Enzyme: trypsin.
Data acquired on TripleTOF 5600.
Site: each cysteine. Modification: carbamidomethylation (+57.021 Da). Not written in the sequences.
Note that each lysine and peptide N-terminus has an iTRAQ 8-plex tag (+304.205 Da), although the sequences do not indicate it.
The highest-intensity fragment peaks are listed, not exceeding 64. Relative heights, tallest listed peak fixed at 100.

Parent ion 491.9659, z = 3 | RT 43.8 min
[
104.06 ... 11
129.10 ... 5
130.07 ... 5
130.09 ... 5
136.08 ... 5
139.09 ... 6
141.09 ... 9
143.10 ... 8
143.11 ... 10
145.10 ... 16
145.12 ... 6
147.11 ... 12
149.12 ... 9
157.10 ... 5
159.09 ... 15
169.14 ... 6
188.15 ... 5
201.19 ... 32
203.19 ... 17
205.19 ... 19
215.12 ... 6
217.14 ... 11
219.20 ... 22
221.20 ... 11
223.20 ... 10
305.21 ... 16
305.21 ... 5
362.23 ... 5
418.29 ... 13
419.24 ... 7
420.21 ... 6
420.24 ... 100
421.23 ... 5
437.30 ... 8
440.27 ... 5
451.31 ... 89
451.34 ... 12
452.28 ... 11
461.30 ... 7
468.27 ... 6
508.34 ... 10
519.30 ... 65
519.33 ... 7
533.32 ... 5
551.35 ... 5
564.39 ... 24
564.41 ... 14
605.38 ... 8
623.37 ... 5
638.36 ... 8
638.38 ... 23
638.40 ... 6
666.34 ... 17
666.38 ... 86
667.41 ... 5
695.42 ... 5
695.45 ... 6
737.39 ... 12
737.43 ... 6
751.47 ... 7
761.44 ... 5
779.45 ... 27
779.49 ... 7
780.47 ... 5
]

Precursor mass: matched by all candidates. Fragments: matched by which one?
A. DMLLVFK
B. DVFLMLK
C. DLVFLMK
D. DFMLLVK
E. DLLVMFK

Candidate B. A count of matched b and y ions gives 2 for A, 7 for B, 5 for C, 2 for D and 3 for E.

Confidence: confident
What each peak is:
451.31	y1
564.39	y2
695.45	y3
420.24	b1
519.30	b2
666.38	b3
779.45	b4
761.44	b4-H2O
638.38	a3
104.06	imm(M)
305.21	whole tag